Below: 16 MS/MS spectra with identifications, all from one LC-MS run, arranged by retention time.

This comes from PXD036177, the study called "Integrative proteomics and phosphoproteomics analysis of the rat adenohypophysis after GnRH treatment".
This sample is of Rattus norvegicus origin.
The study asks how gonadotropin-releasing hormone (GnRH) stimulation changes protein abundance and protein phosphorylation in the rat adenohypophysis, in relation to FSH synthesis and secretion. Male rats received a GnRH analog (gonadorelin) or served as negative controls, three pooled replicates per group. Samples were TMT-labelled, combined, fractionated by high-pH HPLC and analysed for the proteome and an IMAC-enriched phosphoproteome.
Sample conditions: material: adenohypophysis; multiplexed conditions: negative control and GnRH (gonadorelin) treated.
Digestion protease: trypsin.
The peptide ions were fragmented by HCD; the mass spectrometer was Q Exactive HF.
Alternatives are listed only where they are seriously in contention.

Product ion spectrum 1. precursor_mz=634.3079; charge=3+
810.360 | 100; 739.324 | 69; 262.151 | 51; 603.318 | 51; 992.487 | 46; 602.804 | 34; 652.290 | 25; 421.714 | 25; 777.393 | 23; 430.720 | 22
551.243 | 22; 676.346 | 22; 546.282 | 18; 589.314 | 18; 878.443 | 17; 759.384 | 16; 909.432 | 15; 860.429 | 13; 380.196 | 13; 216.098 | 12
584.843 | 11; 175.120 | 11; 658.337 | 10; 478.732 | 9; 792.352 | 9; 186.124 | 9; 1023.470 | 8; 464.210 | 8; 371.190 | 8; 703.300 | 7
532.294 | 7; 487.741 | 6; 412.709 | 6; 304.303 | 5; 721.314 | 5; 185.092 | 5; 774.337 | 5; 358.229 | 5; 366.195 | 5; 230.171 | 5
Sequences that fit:
#1 [TMT6plex]-QSSGSTTNVASTSSDSR (very strong, 99%)
Modified residues: a TMT 6/10/11-plex tag on the N-terminus
Precursor mass error: +2.4 ppm
Backbone bonds with an ion: 14 of 16
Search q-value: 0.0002
Assigned peaks: 175.120 -> y1; 216.098 -> internal-TN; 230.171 -> tag ion; 262.151 -> y2; 358.229 -> b1; 464.210 -> y4; 532.294 -> b3; 551.243 -> y5; 589.314 -> b4; 652.290 -> y6; 658.337 -> b5-H2O; 676.346 -> b5; 721.314 -> y7-H2O; 739.324 -> y7; 759.384 -> b6-H2O; 777.393 -> b6; 792.352 -> y8-H2O; 810.360 -> y8; 860.429 -> b7-H2O; 878.443 -> b7; 909.432 -> y9; 992.487 -> b8; 1023.470 -> y10

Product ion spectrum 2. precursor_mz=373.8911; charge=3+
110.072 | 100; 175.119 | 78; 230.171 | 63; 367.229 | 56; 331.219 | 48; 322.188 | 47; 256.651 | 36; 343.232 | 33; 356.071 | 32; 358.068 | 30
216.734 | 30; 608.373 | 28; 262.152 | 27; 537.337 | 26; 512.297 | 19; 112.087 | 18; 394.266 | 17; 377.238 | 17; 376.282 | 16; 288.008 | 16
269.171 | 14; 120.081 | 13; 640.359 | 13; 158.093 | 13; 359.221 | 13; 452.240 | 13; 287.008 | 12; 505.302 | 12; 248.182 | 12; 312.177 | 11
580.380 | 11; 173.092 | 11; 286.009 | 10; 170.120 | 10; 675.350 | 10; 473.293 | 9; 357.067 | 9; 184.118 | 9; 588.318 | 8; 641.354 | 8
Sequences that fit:
#1 [TMT6plex]-HLGAHLSR (very strong, 99%)
Modified residues: a TMT 6/10/11-plex tag on the N-terminus
Precursor mass error: +0.3 ppm
Backbone bonds with an ion: 6 of 7
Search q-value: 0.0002
Assigned peaks: 110.072 -> imm. H; 112.087 -> imm. R-NH3; 158.093 -> y1-NH3; 175.119 -> y1; 184.118 -> b1^2+; 230.171 -> tag ion; 256.651 -> y4^2+; 262.152 -> y2; 269.171 -> b3^2+; 322.188 -> internal-AHL; 367.229 -> b1; 512.297 -> y4; 537.337 -> b3; 580.380 -> a4; 608.373 -> b4; 640.359 -> y6

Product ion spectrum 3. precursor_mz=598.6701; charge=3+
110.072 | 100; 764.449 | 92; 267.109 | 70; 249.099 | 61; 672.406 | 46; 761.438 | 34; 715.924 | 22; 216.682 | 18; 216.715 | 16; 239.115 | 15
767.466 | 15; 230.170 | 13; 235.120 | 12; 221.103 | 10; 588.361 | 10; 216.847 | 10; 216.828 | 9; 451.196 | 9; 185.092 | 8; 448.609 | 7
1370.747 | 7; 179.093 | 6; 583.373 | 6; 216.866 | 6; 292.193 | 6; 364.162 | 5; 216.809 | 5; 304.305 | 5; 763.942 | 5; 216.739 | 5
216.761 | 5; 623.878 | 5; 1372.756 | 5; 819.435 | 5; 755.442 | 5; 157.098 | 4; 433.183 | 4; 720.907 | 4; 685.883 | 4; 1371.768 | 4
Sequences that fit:
#1 [Acetyl]-SHPSPAGK[TMT6plex]PSNSK[TMT6plex] (very strong, 99%)
Modified residues: acetylation on the N-terminus, a TMT 6/10/11-plex tag on K8 and a TMT 6/10/11-plex tag on K13
Precursor mass error: +2.6 ppm
Backbone bonds with an ion: 6 of 12
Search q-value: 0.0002
Assigned peaks: 110.072 -> imm. H; 157.098 -> internal-PS-CO; 185.092 -> internal-PS; 230.170 -> tag ion; 235.120 -> internal-HP; 239.115 -> a2; 249.099 -> b2-H2O; 267.109 -> b2; 364.162 -> b3; 433.183 -> b4-H2O; 451.196 -> b4; 583.373 -> internal-PAGK[TMT6plex]; 588.361 -> y7^2+; 623.878 -> y8^2+; 672.406 -> y9^2+; 715.924 -> y10^2+; 755.442 -> y11-H2O^2+; 761.438 -> y5; 764.449 -> y11^2+; 767.466 -> internal-PSPAGK[TMT6plex]

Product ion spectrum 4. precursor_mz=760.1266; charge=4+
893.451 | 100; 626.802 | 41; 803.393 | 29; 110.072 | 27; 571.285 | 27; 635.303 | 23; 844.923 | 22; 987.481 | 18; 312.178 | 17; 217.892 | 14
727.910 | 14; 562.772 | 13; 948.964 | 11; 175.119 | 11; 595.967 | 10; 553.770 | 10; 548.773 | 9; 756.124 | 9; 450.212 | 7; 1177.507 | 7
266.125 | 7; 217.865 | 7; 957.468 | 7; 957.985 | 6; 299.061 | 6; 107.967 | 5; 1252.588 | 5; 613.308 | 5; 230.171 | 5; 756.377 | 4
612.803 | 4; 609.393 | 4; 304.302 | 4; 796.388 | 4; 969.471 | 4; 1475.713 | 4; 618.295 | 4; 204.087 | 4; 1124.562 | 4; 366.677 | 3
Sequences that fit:
#1 [TMT6plex]-SC[Carbamidomethyl]SAPAPSHQPPGK[TMT6plex]PC[Carbamidomethyl]SGTAYEHR (strong, 90%)
Modified residues: a TMT 6/10/11-plex tag on the N-terminus, carbamidomethylation on C2, a TMT 6/10/11-plex tag on K14 and carbamidomethylation on C16
Precursor mass error: +2.4 ppm
Backbone bonds with an ion: 9 of 23
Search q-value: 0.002
Assigned peaks: 110.072 -> imm. H; 175.119 -> y1; 230.171 -> tag ion; 266.125 -> internal-HQ; 312.178 -> y2; 450.212 -> internal-PSHQ; 553.770 -> b9-H2O^2+; 562.772 -> b9^2+; 595.967 -> y14^3+; 609.393 -> internal-PPGK[TMT6plex]; 626.802 -> b10^2+; 635.303 -> b4; 803.393 -> b6; 844.923 -> y13^2+; 893.451 -> y14^2+; 948.964 -> y15-NH3^2+; 969.471 -> b8-H2O; 987.481 -> b8; 1177.507 -> y10; 1252.588 -> b10

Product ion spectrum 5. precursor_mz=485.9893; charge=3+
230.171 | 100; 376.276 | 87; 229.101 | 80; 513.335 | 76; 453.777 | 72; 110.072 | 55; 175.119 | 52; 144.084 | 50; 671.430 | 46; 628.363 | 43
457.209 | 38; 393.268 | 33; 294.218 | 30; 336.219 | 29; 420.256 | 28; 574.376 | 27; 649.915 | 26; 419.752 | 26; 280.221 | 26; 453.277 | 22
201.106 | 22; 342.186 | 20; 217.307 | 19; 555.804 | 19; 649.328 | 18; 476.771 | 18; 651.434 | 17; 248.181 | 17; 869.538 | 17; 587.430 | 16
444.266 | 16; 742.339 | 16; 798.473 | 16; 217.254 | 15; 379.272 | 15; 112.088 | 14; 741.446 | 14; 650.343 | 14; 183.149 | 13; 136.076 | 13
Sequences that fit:
#1 [TMT6plex]-K[TMT6plex]PTPPTK[TMT6plex] (strong, 95%)
Modified residues: a TMT 6/10/11-plex tag on the N-terminus, a TMT 6/10/11-plex tag on K1 and a TMT 6/10/11-plex tag on K7
Precursor mass error: +2.2 ppm
Backbone bonds with an ion: 4 of 6
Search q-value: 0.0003
Assigned peaks: 230.171 -> tag ion; 294.218 -> b1^2+; 336.219 -> y4^2+; 376.276 -> y1; 393.268 -> b3^2+; 574.376 -> y3; 587.430 -> b1; 671.430 -> y4; 869.538 -> y6

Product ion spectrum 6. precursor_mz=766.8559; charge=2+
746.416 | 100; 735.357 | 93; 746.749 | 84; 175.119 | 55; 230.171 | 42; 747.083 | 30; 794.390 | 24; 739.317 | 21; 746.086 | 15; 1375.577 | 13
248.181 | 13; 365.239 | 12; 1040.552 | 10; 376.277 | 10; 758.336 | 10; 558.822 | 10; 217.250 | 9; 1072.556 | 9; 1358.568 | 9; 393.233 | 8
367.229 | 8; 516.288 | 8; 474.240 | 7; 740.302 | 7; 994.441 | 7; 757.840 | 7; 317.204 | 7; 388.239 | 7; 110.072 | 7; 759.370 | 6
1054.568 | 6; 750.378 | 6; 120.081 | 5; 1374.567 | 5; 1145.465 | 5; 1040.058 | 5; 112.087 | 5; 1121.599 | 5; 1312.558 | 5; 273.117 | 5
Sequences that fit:
#1 [TMT6plex]-SAYQDFNGMDR (strong, 90%)
Modified residues: a TMT 6/10/11-plex tag on the N-terminus
Precursor mass error: +2.9 ppm
Backbone bonds with an ion: 4 of 10
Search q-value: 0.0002
Assigned peaks: 112.087 -> imm. R-NH3; 120.081 -> imm. F; 175.119 -> y1; 230.171 -> tag ion; 273.117 -> y2-NH3; 317.204 -> b1; 388.239 -> b2; 739.317 -> y6; 757.840 -> precursor-H2O^2+; 758.336 -> precursor-NH3^2+; 794.390 -> b5; 1145.465 -> y9; 1358.568 -> b10

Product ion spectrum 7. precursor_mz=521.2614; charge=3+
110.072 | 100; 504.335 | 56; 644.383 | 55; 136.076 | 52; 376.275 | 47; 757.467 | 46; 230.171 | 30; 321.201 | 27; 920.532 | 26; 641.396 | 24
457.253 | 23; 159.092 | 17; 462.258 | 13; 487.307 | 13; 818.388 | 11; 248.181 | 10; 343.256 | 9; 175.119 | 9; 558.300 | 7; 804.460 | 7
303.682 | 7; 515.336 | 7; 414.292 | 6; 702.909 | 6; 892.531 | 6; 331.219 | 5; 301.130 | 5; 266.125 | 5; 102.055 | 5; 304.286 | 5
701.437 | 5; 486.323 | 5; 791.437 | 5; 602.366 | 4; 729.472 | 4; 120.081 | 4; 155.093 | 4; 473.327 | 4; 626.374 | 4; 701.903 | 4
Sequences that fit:
#1 [TMT6plex]-TMPGSDWTPNAR (strong, 90%)
Modified residues: a TMT 6/10/11-plex tag on the N-terminus
Precursor mass error: +4.2 ppm
Backbone bonds with an ion: 6 of 11
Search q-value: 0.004
Assigned peaks: 159.092 -> imm. W; 175.119 -> y1; 230.171 -> tag ion; 331.219 -> b1; 457.253 -> y4; 462.258 -> b2; 558.300 -> y5; 818.388 -> b6
Further peaks fit a co-eluting peptide: [TMT6plex]-LATELYHQK[TMT6plex], 3+, precursor 520.98. Ions: 376.275 -> y1; 414.292 -> b2; 504.335 -> y2; 515.336 -> b3; 641.396 -> y3; 644.383 -> b4; 757.467 -> b5; 804.460 -> y4; 920.532 -> b6

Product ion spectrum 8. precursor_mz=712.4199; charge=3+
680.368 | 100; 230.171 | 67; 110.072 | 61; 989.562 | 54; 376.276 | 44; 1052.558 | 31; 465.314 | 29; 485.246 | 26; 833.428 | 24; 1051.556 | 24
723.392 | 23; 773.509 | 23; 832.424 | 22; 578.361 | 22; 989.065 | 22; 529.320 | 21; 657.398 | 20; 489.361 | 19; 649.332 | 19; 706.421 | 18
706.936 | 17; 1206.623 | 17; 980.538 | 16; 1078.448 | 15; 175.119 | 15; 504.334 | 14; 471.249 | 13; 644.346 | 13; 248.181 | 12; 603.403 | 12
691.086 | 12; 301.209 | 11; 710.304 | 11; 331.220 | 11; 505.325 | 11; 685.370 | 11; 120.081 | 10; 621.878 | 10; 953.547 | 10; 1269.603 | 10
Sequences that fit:
#1 [TMT6plex]-TLQK[TMT6plex]PESAVSMEK[TMT6plex] (very strong, 99%)
Modified residues: a TMT 6/10/11-plex tag on the N-terminus, a TMT 6/10/11-plex tag on K4 and a TMT 6/10/11-plex tag on K13
Precursor mass error: +4.8 ppm
Backbone bonds with an ion: 8 of 12
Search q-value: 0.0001
Assigned peaks: 230.171 -> tag ion; 331.220 -> b1; 376.276 -> y1; 465.314 -> b4^2+; 505.325 -> y2; 578.361 -> b6^2+; 621.878 -> b7^2+; 657.398 -> b8^2+; 706.421 -> precursor-H2O^3+; 706.936 -> b9^2+; 723.392 -> y4; 980.538 -> y7; 1206.623 -> y9

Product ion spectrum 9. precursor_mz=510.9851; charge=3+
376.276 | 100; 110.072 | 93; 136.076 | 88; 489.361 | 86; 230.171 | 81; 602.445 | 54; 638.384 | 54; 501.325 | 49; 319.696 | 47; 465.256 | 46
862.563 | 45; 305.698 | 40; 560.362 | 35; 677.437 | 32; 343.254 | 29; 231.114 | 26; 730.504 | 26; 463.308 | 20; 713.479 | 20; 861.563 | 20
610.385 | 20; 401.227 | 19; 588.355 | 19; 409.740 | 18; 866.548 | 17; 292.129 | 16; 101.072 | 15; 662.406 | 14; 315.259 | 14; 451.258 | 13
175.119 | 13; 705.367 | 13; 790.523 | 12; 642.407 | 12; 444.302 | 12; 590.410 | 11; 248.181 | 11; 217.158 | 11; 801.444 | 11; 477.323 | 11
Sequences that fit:
#1 [TMT6plex]-LGTHYQIIK[TMT6plex] (very strong, 98%)
Modified residues: a TMT 6/10/11-plex tag on the N-terminus and a TMT 6/10/11-plex tag on K9
Precursor mass error: -0.0 ppm
Backbone bonds with an ion: 7 of 8
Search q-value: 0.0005
Assigned peaks: 101.072 -> imm. Q; 110.072 -> imm. H; 136.076 -> imm. Y; 230.171 -> tag ion; 292.129 -> internal-YQ; 315.259 -> a1; 319.696 -> b4^2+; 343.254 -> b1; 376.276 -> y1; 401.227 -> b5^2+; 465.256 -> b6^2+; 489.361 -> y2; 501.325 -> b3; 602.445 -> y3; 610.385 -> a4; 638.384 -> b4; 713.479 -> y4-NH3; 730.504 -> y4; 801.444 -> b5

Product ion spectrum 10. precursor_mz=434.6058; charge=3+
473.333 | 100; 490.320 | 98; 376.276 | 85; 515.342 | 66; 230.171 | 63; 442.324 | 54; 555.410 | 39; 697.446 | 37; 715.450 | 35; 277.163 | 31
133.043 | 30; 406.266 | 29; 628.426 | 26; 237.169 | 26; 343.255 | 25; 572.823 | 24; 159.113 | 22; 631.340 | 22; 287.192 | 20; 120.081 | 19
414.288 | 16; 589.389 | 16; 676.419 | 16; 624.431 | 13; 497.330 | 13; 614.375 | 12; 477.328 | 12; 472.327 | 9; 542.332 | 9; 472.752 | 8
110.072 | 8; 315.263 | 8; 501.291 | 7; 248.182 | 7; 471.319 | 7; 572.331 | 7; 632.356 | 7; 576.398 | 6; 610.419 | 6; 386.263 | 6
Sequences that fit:
#1 [TMT6plex]-LVLC[Carbamidomethyl]NPK[TMT6plex] (very strong, 99%)
Modified residues: a TMT 6/10/11-plex tag on the N-terminus, carbamidomethylation on C4 and a TMT 6/10/11-plex tag on K7
Precursor mass error: +1.0 ppm
Backbone bonds with an ion: 6 of 6
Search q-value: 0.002
Assigned peaks: 133.043 -> imm. C(cam); 230.171 -> tag ion; 237.169 -> y2^2+; 315.263 -> a1; 343.255 -> b1; 376.276 -> y1; 442.324 -> b2; 473.333 -> y2; 555.410 -> b3; 715.450 -> b4

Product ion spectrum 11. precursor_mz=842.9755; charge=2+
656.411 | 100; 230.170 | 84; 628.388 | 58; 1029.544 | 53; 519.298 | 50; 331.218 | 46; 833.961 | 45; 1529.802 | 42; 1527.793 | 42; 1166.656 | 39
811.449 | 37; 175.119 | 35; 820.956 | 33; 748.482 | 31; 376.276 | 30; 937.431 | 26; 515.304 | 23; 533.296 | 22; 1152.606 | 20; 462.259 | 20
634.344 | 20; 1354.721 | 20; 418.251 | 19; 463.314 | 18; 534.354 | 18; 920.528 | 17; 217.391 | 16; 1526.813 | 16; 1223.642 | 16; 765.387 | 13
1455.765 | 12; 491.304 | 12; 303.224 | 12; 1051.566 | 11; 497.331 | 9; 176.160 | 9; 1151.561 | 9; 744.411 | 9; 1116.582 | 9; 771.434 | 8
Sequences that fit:
#1 [TMT6plex]-TSTPQGLDSPALLR (very strong, 99%)
Modified residues: a TMT 6/10/11-plex tag on the N-terminus
Precursor mass error: +0.4 ppm
Backbone bonds with an ion: 8 of 13
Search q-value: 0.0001
Assigned peaks: 175.119 -> y1; 230.170 -> tag ion; 303.224 -> a1; 331.218 -> b1; 418.251 -> b2; 491.304 -> a3; 519.298 -> b3; 656.411 -> y6; 744.411 -> b5; 771.434 -> y7; 1029.544 -> b8; 1116.582 -> b9; 1166.656 -> y11
Further peaks fit a co-eluting peptide: [TMT6plex]-TMATMGDTLASK[TMT6plex], 2+, precursor 842.96. Ions: 376.276 -> y1; 462.259 -> b2; 533.296 -> b3; 634.344 -> b4; 748.482 -> y5; 765.387 -> b5; 920.528 -> y7; 937.431 -> b7; 1051.566 -> y8; 1151.561 -> b9

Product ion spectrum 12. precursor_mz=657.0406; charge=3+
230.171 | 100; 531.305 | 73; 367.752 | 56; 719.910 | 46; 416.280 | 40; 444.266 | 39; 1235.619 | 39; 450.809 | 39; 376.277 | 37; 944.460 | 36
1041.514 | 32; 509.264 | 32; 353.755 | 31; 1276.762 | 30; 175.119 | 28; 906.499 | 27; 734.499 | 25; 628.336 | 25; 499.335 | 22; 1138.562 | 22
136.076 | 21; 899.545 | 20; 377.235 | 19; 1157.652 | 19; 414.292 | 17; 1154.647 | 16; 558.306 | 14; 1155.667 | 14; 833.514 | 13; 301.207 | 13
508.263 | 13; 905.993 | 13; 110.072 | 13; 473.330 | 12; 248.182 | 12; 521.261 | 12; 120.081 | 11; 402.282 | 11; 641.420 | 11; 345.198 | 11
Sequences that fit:
#1 [TMT6plex]-FK[TMT6plex]PPPPNSDIGWR (very strong, 99%)
Modified residues: a TMT 6/10/11-plex tag on the N-terminus and a TMT 6/10/11-plex tag on K2
Precursor mass error: +0.6 ppm
Backbone bonds with an ion: 7 of 12
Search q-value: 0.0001
Assigned peaks: 120.081 -> imm. F; 175.119 -> y1; 230.171 -> tag ion; 367.752 -> b2^2+; 377.235 -> b1; 416.280 -> b3^2+; 521.261 -> y9^2+; 531.305 -> y4; 719.910 -> b9^2+; 734.499 -> b2; 944.460 -> y8; 1041.514 -> y9; 1138.562 -> y10; 1235.619 -> y11

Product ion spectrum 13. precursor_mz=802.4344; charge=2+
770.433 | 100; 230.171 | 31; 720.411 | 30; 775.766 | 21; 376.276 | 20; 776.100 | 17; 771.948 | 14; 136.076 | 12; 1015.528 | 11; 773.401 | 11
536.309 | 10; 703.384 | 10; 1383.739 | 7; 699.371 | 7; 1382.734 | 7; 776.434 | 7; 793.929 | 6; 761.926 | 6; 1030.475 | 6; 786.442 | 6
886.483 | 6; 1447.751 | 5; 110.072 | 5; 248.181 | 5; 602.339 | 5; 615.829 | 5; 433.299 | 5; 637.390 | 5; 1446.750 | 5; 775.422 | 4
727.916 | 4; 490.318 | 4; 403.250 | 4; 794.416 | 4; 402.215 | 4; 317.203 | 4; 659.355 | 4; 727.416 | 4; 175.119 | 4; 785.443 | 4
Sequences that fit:
#1 [TMT6plex]-SNM[Oxidation]EFLFNK[TMT6plex] (strong, 90%)
Modified residues: a TMT 6/10/11-plex tag on the N-terminus, oxidation on M3 and a TMT 6/10/11-plex tag on K9
Precursor mass error: +3.8 ppm
Backbone bonds with an ion: 4 of 8
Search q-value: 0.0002
Assigned peaks: 230.171 -> tag ion; 317.203 -> b1; 376.276 -> y1; 403.250 -> a2; 490.318 -> y2; 637.390 -> y3; 770.433 -> precursor-CH4SO^2+; 793.929 -> precursor-NH3^2+

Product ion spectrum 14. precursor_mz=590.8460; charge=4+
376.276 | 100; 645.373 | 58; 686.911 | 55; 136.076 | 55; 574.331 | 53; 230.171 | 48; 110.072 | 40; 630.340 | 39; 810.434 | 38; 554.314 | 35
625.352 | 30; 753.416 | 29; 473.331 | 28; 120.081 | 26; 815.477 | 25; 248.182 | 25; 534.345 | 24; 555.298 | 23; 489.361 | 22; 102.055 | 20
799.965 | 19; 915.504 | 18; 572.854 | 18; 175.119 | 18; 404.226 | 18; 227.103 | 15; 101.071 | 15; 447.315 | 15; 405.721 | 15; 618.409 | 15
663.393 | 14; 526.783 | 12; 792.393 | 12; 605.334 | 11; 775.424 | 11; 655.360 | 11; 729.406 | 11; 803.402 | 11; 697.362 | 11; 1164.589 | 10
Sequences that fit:
#1 [TMT6plex]-TK[TMT6plex]DLVELDPEVEGTK[TMT6plex] (strong, 90%)
Modified residues: a TMT 6/10/11-plex tag on the N-terminus, a TMT 6/10/11-plex tag on K2 and a TMT 6/10/11-plex tag on K15
Precursor mass error: +4.0 ppm
Backbone bonds with an ion: 6 of 14
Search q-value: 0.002
Assigned peaks: 102.055 -> imm. E; 230.171 -> tag ion; 376.276 -> y1; 534.345 -> y3; 572.854 -> b6^2+; 645.373 -> y4-H2O; 663.393 -> y4; 686.911 -> b8^2+; 799.965 -> b10^2+

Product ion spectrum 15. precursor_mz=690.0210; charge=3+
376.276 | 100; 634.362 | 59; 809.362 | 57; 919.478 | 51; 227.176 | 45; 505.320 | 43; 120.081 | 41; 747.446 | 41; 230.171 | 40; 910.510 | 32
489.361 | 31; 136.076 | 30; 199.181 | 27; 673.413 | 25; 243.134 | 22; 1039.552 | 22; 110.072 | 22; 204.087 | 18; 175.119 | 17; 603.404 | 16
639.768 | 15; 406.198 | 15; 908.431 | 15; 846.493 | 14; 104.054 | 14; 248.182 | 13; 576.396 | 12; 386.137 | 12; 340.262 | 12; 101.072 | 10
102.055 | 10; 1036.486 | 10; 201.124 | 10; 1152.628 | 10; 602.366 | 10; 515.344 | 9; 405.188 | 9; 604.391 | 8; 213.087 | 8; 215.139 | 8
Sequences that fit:
#1 [TMT6plex]-TLASAMDIQVPYNMER (very strong, 99%)
Modified residues: a TMT 6/10/11-plex tag on the N-terminus
Precursor mass error: +3.9 ppm
Backbone bonds with an ion: 8 of 15
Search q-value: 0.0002
Assigned peaks: 101.072 -> imm. Q; 102.055 -> imm. E; 104.054 -> imm. M; 136.076 -> imm. Y; 175.119 -> y1; 230.171 -> tag ion; 405.188 -> y6^2+; 515.344 -> b3; 602.366 -> b4; 673.413 -> b5; 809.362 -> y6; 908.431 -> y7; 919.478 -> b7; 1036.486 -> y8

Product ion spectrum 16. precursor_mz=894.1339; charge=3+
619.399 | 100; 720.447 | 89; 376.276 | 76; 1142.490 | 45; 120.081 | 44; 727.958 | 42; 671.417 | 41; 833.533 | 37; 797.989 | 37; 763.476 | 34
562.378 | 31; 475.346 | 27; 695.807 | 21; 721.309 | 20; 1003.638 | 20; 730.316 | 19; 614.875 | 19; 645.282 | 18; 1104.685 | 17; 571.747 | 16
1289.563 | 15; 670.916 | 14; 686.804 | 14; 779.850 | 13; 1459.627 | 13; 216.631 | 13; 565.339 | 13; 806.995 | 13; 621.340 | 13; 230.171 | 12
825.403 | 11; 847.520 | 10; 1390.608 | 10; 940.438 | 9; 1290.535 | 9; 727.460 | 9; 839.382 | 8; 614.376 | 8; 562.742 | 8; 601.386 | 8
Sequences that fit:
#1 [TMT6plex]-YLDGM[Oxidation]DSDFTSVTGLLTGSVK[TMT6plex] (very strong, 99%)
Modified residues: a TMT 6/10/11-plex tag on the N-terminus, oxidation on M5 and a TMT 6/10/11-plex tag on K21
Precursor mass error: +3.0 ppm
Backbone bonds with an ion: 14 of 20
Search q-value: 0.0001
Assigned peaks: 120.081 -> imm. F; 230.171 -> tag ion; 376.276 -> y1; 475.346 -> y2; 562.378 -> y3; 601.386 -> y4-H2O; 619.399 -> y4; 621.340 -> b3; 720.447 -> y5; 825.403 -> b5; 833.533 -> y6; 940.438 -> b6; 1003.638 -> y8; 1104.685 -> y9; 1142.490 -> b8; 1289.563 -> b9; 1390.608 -> b10; 1459.627 -> b11-H2O